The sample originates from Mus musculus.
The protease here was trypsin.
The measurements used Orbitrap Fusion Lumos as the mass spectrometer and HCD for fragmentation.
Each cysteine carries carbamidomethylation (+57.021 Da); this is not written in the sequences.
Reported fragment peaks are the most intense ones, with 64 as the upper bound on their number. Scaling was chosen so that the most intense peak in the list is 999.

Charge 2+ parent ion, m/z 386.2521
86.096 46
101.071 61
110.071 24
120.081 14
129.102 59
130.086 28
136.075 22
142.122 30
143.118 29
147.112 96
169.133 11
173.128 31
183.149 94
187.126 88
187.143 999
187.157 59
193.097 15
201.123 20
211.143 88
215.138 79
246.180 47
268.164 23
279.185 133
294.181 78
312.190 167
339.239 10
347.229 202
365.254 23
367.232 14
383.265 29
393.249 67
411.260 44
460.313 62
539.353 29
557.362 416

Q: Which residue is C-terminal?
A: Lysine, K.

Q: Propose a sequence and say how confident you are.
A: TIPITVK
Confidence: 98%
Other possibilities: nothing close

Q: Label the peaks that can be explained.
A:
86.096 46 Imm-L/I
101.071 61 none
110.071 24 none
120.081 14 none
129.102 59 y1-H2O
130.086 28 y1-NH3
136.075 22 none
142.122 30 none
143.118 29 none
147.112 96 y1
169.133 11 none
173.128 31 internal TV-CO
183.149 94 internal IP-CO
187.126 88 none
187.143 999 a2
187.157 59 none
193.097 15 none
201.123 20 internal TV
211.143 88 internal IP
215.138 79 b2
246.180 47 y2
268.164 23 none
279.185 133 y5++
294.181 78 b3-H2O
312.190 167 b3
339.239 10 none
347.229 202 y3
365.254 23 none
367.232 14 none
383.265 29 none
393.249 67 none
411.260 44 internal PITV
460.313 62 y4
539.353 29 y5-H2O
557.362 416 y5

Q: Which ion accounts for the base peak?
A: Ion a2 is the peak at m/z 187.143: the first 2 residues (TI), charge 1+, minus CO.

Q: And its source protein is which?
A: Titin (Ttn, A2ASS6), residues 26580 to 26586.